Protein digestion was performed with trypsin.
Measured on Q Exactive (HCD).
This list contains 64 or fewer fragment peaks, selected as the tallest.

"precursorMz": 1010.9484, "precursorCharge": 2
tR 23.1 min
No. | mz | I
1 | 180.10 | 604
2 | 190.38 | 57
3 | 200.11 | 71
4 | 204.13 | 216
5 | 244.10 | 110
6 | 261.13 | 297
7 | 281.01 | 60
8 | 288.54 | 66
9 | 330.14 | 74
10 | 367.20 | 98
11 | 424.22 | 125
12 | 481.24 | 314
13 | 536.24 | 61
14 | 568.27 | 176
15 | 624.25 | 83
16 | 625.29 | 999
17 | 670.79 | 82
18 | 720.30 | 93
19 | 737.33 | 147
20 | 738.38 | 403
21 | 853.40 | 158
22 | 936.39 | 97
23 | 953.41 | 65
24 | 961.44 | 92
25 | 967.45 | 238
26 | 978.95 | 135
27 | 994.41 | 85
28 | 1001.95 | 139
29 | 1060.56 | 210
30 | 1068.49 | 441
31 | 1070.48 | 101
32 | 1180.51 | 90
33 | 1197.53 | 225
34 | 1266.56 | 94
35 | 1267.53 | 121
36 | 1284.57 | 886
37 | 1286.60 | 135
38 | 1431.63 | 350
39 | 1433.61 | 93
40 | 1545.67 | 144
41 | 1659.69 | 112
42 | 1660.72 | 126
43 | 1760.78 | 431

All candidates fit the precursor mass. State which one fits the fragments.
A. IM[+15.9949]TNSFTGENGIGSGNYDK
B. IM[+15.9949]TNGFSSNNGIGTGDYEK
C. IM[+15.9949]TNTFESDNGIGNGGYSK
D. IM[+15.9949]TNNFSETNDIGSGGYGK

Best fit: D
For the b and y ions, the match counts are 4 for A, 3 for B, 4 for C and 18 for D.

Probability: 0.99
Ions assigned:
| m/z | ion |
|---|---|
| 625.29 | y7 |
| 1284.57 | y13 |
| 1068.49 | y11 |
| 1760.78 | y17 |
| 738.38 | y8 |
| 1431.63 | y14 |
| 481.24 | y5 |
| 261.13 | b2 |
| 967.45 | y10 |
| 1197.53 | y12 |
| 204.13 | y2 |
| 568.27 | y6 |
| 853.40 | y9 |
| 737.33 | b6 |
| 1545.67 | y15 |
| 1001.95 | precursor-18^2 |
| 978.95 | precursor-64^2 |
| 424.22 | y4 |
| 1267.53 | y13-17 |
| 367.20 | y3 |
| 1266.56 | y13-18 |
| 720.30 | b6-17 |
| 1180.51 | y12-17 |
| 330.14 | int. TNN |
| 953.41 | b8 |